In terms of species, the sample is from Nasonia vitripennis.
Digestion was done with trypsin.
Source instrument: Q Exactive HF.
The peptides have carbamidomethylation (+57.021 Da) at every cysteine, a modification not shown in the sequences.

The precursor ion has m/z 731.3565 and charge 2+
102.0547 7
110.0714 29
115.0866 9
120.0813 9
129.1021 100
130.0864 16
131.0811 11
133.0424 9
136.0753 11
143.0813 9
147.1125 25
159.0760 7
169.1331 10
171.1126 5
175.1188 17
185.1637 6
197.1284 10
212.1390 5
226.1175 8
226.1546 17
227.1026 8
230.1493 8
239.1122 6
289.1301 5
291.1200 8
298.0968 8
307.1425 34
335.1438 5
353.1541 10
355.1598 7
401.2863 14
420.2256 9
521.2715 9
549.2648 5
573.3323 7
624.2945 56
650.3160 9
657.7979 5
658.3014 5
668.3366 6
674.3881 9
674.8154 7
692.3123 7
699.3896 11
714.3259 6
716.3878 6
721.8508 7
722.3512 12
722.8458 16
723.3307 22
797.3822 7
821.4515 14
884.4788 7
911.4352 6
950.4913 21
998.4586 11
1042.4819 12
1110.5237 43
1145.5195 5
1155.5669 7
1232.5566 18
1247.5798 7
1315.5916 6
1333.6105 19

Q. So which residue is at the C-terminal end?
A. K = lysine.

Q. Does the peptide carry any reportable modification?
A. The answer is no.

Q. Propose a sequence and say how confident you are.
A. KTSFSNFTEICK
Confidence: almost certain, 99%
Other candidates: none

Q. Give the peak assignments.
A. immonium E (102.05), immonium F (120.08), y1-18 (129.10), y1-17 (130.09), immonium C(cam) (133.04), y1 (147.11), b2-18 (212.14), b2 (230.15), y2-18 (289.13), y2 (307.14), y3 (420.23), y4 (549.26), y5 (650.32), b11^2 (658.30), precursor-18^2 (722.35), precursor-17^2 (722.85), y6 (797.38), y7 (911.44), y8 (998.46), b9 (1042.48), y9 (1145.52), b10 (1155.57), y10 (1232.56), b11 (1315.59), y11 (1333.61)
Probably co-isolated: NTHCEFTGDILR (2+, m/z 731.84): y1 (175.12), b3 (353.15), y3 (401.29), y5 (573.33), y7 (821.45), y8 (950.49), y9 (1110.52), y10 (1247.58)